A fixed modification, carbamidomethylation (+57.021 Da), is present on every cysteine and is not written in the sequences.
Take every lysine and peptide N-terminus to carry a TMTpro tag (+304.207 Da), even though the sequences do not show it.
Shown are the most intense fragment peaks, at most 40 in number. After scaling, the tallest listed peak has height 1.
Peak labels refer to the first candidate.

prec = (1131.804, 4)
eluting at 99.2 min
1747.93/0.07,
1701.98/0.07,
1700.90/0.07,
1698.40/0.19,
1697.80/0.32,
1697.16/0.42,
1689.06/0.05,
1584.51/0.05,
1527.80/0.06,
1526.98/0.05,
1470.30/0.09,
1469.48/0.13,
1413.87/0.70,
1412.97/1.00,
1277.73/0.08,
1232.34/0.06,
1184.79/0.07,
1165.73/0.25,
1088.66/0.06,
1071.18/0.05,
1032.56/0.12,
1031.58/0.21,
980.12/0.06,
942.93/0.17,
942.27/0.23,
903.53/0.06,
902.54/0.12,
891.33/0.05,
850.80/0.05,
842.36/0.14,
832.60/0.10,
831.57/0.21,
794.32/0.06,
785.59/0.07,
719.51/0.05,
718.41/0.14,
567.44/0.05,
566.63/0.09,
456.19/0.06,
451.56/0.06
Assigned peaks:
718.41: b4
719.51: b4 isotope
831.57: b5
832.60: b5 isotope
842.36: y4
902.54: b6
903.53: b6 isotope
942.27: y21³⁺
980.12: y22³⁺
1031.58: b7
1032.56: b7 isotope
1412.97: y21²⁺
1469.48: y22²⁺
1526.98: y23²⁺
1697.16: y26²⁺
1700.90: b13
1701.98: b13 isotope
Matches:
* LTQAIAETPENDIPETEVEDDEGWMSHVLQFEDK (confidence 90%)
Modifications: only the fixed ones; Chemical formula: C185[13C]14H305N43[15N]4O70S; Calculated mass: 4523.1823 Da; Explained intensity: 53%; Cleavages seen: 9 of 33; Order not shown by the fragments: L1-A4, P9-N11, P14-Q30, F31-K34

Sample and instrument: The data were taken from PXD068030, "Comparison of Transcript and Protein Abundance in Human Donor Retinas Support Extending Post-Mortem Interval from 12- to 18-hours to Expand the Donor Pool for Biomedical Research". This sample is of Homo sapiens origin. Retina punches were lysed in SDS/TEAB by bead beating and sonication, then S-Trap trypsin digested and TMTpro 16-plex labelled. The mixture was split into 20 online high-pH fractions, then run on low-pH 140-min RP LC on an Orbitrap Eclipse with SPS-MS3. Recorded for this sample: material: retina (macular punch inferior to fovea); mixed in multiplex: post-mortem interval 12 h and 18 h, 7 donors; fraction: high pH fraction 22% acetonitrile. Digested with trypsin. The instrument was Orbitrap Eclipse, and the fragmentation method was CID. Fragment masses are of low resolution, good to about 0.5 m/z.